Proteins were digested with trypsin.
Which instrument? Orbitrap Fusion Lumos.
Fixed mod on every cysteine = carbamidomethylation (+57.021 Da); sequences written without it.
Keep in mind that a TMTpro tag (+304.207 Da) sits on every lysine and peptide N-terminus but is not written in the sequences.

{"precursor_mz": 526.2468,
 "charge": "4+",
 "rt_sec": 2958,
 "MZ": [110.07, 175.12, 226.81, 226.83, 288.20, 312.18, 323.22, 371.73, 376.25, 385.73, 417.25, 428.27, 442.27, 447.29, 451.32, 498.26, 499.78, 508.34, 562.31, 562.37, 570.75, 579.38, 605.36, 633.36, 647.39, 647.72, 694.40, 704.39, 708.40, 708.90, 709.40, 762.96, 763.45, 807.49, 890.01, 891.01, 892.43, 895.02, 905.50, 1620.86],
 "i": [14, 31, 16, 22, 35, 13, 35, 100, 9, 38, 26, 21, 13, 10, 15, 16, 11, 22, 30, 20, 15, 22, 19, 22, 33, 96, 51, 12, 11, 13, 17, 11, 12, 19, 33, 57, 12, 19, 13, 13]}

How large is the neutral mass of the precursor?
The expression (m/z − 1.00728) × 4 evaluates to 2100.958 Da.

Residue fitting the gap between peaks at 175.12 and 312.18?
The residue mass of histidine (H) is 137.06, which matches the gap of 137.06.

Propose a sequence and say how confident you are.
1. AADAAEEGGDEFHWHR [very high]

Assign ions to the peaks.
110.07 = imm H | 175.12 = y1 | 312.18 = y2 | 376.25 = b1 | 447.29 = b2 | 498.26 = y3 | 570.75 = y9++ | 633.36 = b4 | 704.39 = b5

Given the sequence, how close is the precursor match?
Using the theoretical m/z of 526.2466, one obtains an error of +0.3 ppm.

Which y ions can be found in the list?
y1, y2, y3 and y9.

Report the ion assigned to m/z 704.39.
The peak at m/z 704.39 is assigned to b5, which represents the first 5 residues (AADAA), charge 1+.

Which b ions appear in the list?
b1, b2, b4 and b5.